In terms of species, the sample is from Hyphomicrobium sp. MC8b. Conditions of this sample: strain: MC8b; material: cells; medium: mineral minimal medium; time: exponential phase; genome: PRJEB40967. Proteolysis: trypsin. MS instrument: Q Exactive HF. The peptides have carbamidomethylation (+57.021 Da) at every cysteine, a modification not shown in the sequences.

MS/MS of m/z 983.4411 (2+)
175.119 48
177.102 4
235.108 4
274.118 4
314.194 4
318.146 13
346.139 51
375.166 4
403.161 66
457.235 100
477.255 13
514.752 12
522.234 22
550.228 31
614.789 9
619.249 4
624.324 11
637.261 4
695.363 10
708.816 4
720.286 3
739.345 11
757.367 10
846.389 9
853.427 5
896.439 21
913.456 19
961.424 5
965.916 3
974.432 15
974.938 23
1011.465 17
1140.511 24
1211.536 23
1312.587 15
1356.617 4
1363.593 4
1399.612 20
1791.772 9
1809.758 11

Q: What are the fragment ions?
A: 175.119 is y1 +R; 913.456 is y7; 514.752 is y8²⁺ +D; 614.789 is y10²⁺ +AE; 846.389 is y15²⁺; 346.139 is b3 +(pyro)-QYA; 403.161 is b4 +G; 550.228 is b5 +F; 637.261 is b6 +S; 1791.772 is b16; 314.194 is y2-NH3; 477.255 is y3-NH3; 624.324 is y4-NH3; 695.363 is y5-NH3; 896.439 is y7-NH3; 1011.465 is y8-NH3; 1140.511 is y9-NH3; 1211.536 is y10-NH3; 1312.587 is y11-NH3; 1399.612 is y12-NH3; 619.249 is b6-H2O; 318.146 is a3; 375.166 is a4; 522.234 is a5; 974.432 is precursor-H2O²⁺; 235.108 is YA internal; 974.938 is precursor-H2O²⁺ isotope

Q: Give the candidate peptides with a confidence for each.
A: (pyro)-QYAGFSTAEDSNAFYRR
Match confidence: firm, 99%

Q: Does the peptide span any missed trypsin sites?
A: 1, located after R16.